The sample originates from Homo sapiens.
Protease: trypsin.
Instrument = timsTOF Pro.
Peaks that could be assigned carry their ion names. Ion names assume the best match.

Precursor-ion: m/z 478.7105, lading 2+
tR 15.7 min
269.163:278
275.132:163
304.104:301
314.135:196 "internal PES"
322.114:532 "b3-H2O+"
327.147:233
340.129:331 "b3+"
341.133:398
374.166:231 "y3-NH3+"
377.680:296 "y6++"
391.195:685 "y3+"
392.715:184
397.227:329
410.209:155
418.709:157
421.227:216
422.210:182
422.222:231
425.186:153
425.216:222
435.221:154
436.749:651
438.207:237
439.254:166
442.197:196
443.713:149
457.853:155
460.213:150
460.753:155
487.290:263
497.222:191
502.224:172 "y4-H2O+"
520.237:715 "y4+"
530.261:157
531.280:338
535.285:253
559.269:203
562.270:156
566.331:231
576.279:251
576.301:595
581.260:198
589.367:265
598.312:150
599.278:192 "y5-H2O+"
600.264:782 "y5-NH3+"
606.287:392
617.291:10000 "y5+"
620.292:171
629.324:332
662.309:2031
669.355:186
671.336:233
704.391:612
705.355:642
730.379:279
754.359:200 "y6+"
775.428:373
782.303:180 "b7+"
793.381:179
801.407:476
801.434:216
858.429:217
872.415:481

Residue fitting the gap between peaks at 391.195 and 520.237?
The interval measures 129.042 and matches glutamate (E), residue mass 129.043.

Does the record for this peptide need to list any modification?
The answer is no.

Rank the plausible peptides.
* DSHPESER - firm

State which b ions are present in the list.
b3 and b7.